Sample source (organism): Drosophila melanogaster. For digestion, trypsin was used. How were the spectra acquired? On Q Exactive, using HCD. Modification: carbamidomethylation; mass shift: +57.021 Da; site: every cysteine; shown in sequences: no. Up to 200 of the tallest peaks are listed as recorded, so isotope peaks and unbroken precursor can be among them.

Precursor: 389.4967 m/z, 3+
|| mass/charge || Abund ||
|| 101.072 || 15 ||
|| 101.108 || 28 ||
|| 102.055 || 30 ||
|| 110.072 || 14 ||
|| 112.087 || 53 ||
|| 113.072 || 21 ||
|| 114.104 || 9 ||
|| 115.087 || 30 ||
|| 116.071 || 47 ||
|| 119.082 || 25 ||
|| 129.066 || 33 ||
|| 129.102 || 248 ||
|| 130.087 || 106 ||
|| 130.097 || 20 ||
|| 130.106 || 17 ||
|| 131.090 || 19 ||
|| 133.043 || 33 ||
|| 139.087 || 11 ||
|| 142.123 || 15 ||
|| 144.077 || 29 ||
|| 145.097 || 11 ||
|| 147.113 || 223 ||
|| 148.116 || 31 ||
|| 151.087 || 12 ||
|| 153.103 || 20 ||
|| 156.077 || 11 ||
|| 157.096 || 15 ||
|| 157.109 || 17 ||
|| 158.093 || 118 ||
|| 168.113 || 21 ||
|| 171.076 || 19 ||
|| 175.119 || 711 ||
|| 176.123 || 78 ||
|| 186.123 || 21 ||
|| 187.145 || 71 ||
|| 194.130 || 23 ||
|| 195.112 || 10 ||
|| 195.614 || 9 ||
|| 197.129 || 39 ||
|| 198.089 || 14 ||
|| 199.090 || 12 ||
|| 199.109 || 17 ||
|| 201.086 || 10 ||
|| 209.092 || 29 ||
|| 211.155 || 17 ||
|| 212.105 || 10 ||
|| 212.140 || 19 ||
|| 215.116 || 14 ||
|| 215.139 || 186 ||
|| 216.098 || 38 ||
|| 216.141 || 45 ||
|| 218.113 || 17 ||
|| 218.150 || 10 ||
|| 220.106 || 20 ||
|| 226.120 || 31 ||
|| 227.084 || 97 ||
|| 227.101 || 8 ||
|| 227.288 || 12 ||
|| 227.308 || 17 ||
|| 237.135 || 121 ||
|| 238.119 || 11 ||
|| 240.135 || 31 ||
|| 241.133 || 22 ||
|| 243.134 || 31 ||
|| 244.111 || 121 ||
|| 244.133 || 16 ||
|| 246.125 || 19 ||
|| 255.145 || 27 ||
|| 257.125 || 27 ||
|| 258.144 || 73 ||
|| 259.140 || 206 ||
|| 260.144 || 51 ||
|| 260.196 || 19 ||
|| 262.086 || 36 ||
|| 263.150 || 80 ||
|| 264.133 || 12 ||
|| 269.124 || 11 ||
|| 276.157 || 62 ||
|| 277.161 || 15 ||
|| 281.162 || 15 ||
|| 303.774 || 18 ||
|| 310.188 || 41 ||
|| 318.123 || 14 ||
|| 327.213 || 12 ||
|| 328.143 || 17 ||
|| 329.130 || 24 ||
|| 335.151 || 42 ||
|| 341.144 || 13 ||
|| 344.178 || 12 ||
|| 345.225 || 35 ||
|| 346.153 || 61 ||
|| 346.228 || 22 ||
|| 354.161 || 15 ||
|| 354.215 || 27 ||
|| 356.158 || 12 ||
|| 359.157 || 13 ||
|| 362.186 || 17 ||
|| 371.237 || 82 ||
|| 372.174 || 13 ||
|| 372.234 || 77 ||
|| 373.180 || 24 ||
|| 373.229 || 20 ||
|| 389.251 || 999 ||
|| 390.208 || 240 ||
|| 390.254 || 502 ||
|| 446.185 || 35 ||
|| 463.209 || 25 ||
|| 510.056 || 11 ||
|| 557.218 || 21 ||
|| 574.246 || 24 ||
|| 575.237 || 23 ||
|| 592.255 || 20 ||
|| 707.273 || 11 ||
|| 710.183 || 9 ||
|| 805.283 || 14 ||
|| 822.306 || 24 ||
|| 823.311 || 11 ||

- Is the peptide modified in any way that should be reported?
  Negative.

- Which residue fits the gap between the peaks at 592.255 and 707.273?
  Peak-to-peak difference 115.018; matches aspartate (D), residue mass 115.027.

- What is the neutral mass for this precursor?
  1165.468 Da, i.e. (m/z − 1.00728) × 3.

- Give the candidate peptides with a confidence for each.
  TDKDDEQCR
Estimated confidence: 99%

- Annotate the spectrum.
  m/z 101.072: immonium Q
m/z 101.108: immonium K
m/z 102.055: immonium E
m/z 112.087: immonium R-17
m/z 133.043: immonium C(cam)
m/z 157.109: y1-18
m/z 158.093: y1-17
m/z 175.119: y1
m/z 176.123: y1 isotope
m/z 318.123: y2-17
m/z 335.151: y2
m/z 359.157: int(DKD)
m/z 446.185: y3-17
m/z 463.209: y3
m/z 557.218: b5-18
m/z 574.246: y4-18
m/z 575.237: b5
m/z 592.255: y4
m/z 707.273: y5
m/z 805.283: y6-17
m/z 822.306: y6
m/z 823.311: y6 isotope